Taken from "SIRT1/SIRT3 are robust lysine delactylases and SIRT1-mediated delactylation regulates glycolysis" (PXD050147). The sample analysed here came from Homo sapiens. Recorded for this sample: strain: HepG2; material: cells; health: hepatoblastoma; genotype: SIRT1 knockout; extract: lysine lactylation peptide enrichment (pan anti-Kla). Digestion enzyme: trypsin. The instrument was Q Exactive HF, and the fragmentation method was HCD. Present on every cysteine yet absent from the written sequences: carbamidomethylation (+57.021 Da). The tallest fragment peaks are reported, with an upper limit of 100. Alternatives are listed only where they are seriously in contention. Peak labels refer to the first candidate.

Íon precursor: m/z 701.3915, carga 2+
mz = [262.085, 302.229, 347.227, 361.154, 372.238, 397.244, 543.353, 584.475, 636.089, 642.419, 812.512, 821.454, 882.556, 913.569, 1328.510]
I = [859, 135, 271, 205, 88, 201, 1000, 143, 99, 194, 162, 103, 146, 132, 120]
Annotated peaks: 347.227 -> y2 +K[+72.0211]K, 543.353 -> y4 +PV, 642.419 -> y5 +V, 812.512 -> y7 +AV, 913.569 -> y8 +T, 262.085 -> b2 +NM[+15.9949], 361.154 -> b3 +V, 397.244 -> int PVK[+72.0211]
Matches:
1. NM[+15.9949]VQTAVVPVK[+72.0211]K [85%]
PTMs: oxidation on M2 and lactylation on K11; Formula: C61H108N16O19S; Precursor mass error: -0.9 ppm; Measured neutral mass: 1400.768 Da